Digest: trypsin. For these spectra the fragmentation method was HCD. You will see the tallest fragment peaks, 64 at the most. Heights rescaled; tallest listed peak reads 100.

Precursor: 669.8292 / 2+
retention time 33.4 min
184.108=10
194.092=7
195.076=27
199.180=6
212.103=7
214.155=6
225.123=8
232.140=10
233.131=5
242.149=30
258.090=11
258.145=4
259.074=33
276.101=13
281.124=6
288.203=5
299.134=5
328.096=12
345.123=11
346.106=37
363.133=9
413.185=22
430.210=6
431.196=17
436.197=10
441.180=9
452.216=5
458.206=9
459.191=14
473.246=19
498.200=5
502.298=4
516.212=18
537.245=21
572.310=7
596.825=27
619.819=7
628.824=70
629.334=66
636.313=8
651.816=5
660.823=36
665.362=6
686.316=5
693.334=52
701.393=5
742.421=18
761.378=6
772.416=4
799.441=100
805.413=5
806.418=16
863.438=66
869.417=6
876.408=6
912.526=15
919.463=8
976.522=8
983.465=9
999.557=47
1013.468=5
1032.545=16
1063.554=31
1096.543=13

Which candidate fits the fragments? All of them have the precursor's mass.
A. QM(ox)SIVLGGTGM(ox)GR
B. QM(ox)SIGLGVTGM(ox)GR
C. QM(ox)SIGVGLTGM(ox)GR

The answer is B, QM(ox)SIGLGVTGM(ox)GR.

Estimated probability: 0.99
Explained peaks: [(799.44, "y9-CH4SO"), (863.44, "y9"), (629.33, "y7-CH4SO"), (693.33, "y7"), (999.56, "y11-CH4SO"), (346.11, "b3-NH3"), (660.82, "prec-H2O²⁺"), (259.07, "b2-NH3"), (1063.55, "y11"), (537.25, "y5"), (473.25, "y5-CH4SO"), (516.21, "b5-NH3"), (742.42, "y8-CH4SO"), (806.42, "y8"), (912.53, "y10-CH4SO"), (459.19, "b4-NH3"), (276.10, "b2"), (258.09, "b2-H2O"), (345.12, "b3-H2O"), (436.20, "y4"), (232.14, "y2"), (363.13, "b3"), (458.21, "b4-H2O"), (636.31, "y6"), (976.52, "y10"), (212.10, "b2-CH4SO"), (299.13, "b3-CH4SO"), (686.32, "b7-NH3"), (258.15, "SIG internal")]
Apparently also in the isolation window: IQLNGM(ox)YNQIK [z=2] - b2 242.15, y4 502.30, y5 665.36, y7 869.42, y8 983.47, y9 1096.54